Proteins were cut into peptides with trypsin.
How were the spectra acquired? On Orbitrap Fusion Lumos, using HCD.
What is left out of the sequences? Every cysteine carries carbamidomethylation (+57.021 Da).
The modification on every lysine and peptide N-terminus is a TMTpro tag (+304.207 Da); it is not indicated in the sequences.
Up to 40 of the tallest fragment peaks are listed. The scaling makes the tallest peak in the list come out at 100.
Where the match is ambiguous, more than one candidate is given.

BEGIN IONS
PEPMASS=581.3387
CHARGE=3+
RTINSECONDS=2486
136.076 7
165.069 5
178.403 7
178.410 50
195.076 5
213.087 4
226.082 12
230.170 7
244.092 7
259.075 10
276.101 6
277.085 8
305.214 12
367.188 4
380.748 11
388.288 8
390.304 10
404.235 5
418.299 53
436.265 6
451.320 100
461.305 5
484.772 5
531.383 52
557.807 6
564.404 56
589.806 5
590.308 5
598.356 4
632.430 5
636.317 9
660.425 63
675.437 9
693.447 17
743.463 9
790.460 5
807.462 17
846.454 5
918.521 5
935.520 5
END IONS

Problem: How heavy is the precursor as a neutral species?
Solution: Result 1740.994 Da; calc: (m/z − 1.00728) × 3.

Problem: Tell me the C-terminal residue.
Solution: Lysine, symbol K.

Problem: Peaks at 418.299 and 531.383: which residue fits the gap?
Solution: Spacing 113.084 -> leucine or isoleucine (L/I), residue mass 113.084.

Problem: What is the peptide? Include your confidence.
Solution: {"ILEM[Oxidation]QNELK": "99%"}

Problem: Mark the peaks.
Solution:
m/z 451.320: y1+
m/z 660.425: b3+
m/z 564.404: y2+
m/z 418.299: b1+
m/z 531.383: b2+
m/z 693.447: y3+
m/z 807.462: b4+
m/z 226.082: internal NE-H2O
m/z 305.214: whole tag
m/z 390.304: a1+
m/z 259.075: internal EM[Oxidation]-H2O
m/z 675.437: y3-H2O+
m/z 743.463: b4-CH4SO+
m/z 277.085: internal EM[Oxidation]
m/z 244.092: internal NE
m/z 276.101: internal M[Oxidation]Q
m/z 935.520: b5+
m/z 632.430: a3+
m/z 790.460: y4-NH3+
m/z 918.521: y5-NH3+